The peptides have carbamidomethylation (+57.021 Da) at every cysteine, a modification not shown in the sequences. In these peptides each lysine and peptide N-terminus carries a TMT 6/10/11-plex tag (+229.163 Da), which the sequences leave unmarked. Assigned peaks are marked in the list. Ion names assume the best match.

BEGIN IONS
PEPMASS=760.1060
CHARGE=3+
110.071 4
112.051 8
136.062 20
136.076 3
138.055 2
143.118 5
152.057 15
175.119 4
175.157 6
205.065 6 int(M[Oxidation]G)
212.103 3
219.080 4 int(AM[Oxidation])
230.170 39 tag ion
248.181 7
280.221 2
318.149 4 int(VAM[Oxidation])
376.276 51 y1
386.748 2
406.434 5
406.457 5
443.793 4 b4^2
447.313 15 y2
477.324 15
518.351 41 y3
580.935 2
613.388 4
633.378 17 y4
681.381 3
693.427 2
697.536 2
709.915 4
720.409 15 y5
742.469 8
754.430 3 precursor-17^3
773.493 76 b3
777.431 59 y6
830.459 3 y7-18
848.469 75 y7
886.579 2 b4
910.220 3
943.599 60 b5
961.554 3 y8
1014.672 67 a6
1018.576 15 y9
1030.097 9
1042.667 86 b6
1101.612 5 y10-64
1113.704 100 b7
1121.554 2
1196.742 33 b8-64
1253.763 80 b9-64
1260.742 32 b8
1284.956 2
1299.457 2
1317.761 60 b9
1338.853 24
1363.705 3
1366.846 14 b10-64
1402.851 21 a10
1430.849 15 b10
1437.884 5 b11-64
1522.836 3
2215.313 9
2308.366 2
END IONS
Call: KADIGVAM[Oxidation]GIAGSDAAK (confident, 99%)
Modifications: oxidation on M8 | Chemical formula: C90[13C]12H175N22[15N]3O30S | Calculated monoisotopic mass: 2277.2971 Da | Matched intensity: 84% | Backbone bonds with an ion: 14 of 16 | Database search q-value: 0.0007 | Organism: Homo sapiens | Stretches of unproven order: K1-D3

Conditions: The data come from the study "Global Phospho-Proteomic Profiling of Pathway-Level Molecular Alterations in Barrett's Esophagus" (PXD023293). Material from Homo sapiens was analysed. Recorded for this sample: material: esophageal biopsy; multiplexed: Barrett's esophagus, paired adjacent normal and non-Barrett's control biopsies. The peptides come from proteins digested with trypsin. Source instrument: Q Exactive HF-X. Fragment m/z values are singly charged equivalents where a charge could be assigned, and as recorded otherwise.